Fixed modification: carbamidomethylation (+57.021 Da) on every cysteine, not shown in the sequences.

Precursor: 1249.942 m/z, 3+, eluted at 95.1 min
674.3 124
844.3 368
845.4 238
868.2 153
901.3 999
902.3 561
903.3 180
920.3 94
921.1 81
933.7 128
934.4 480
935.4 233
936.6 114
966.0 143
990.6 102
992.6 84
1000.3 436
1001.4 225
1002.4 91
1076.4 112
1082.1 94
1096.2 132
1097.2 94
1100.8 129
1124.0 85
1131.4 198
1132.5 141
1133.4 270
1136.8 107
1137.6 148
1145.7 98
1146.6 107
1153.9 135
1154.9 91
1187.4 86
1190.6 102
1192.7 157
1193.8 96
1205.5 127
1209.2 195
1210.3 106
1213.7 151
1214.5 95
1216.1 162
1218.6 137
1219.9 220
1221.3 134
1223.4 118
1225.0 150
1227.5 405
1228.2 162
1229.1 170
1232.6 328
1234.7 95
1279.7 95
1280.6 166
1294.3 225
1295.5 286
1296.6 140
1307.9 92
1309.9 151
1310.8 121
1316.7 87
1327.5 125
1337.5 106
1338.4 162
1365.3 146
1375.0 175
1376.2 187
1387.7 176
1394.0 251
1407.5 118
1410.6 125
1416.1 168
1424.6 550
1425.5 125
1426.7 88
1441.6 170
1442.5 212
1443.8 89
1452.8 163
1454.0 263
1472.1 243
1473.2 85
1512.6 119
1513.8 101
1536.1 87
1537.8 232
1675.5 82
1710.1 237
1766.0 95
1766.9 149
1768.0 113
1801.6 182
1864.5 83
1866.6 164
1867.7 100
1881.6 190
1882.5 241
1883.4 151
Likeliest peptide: ESINSFQGVLDGKYDDLPEQAFYMVGGIDEVIAK
Match confidence: firm, 99%
Modifications: none | Explained intensity: 42% | Bond coverage: 16 of 33 | Precursor neutral mass: 3746.804 Da | Order not fixed by the main ion series: E1-I3, N4-F6, Q7-V9, G12-K13, Y14-D16, P18-Q20, G27-I28, D29-K34
What each peak is:
y6 674.3
y8 844.3
y8 isotope 845.4
y9 901.3
y9 isotope 902.3
y17++ 934.4
y18++ 990.6
y10 1000.3
y10 isotope 1001.4
y11 1131.4
y11 isotope 1132.5
b21++ 1153.9
y21++ 1187.4
b22++ 1227.5
y23++ 1279.7
y24++ 1337.5
b24++ 1375.0
y25++ 1394.0
b25++ 1424.6
y13 1441.6
b27-H2O++ or y27++ 1472.1
y14 1512.6
y14 isotope 1513.8
y28++ 1536.1
b28++ 1537.8
y31++ 1710.1
b32++ or y32++ 1766.0
b17 1881.6
b17 isotope 1882.5

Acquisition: The protein sample was treated with trypsin for digestion. Fragmentation | CID. Fragment m/z values are accurate only to about 0.5.